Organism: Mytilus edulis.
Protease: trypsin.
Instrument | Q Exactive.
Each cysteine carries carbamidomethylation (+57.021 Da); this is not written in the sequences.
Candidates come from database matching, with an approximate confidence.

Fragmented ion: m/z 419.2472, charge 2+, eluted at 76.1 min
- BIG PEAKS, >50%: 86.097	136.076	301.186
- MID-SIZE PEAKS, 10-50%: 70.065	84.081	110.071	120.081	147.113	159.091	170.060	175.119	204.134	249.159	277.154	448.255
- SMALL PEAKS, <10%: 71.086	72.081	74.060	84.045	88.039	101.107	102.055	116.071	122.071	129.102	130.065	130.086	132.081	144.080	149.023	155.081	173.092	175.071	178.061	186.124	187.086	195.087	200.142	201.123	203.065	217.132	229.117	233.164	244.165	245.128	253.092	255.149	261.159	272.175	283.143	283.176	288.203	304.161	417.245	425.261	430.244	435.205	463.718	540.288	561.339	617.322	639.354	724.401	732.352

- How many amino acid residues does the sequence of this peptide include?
  Residue count: 7.

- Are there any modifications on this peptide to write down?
  None to report.

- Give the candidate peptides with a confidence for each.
  - LYIFPGK (99%)

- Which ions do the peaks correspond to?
  70.065 immonium P; 84.081 immonium K-NH3; 86.097 immonium L/I; 101.107 immonium K; 120.081 immonium F; 129.102 y1-H2O; 130.086 y1-NH3; 136.076 immonium Y; 147.113 y1; 155.081 int PG; 186.124 y2-H2O; 204.134 y2; 217.132 int FP-CO; 233.164 int IF-CO; 245.128 int FP; 249.159 a2; 261.159 int IF; 277.154 b2; 283.176 y3-H2O; 301.186 y3; 430.244 y4-H2O; 448.255 y4; 561.339 y5; 724.401 y6

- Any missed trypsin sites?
  There are none.

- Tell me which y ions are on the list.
  y1, y2, y3, y4, y5 and y6.

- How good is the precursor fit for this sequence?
  Theoretical m/z 419.2471; mass error +0.3 ppm.

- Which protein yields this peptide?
  DAO (MEDL_65537, A0A8S3V8F7), residues 628 to 634.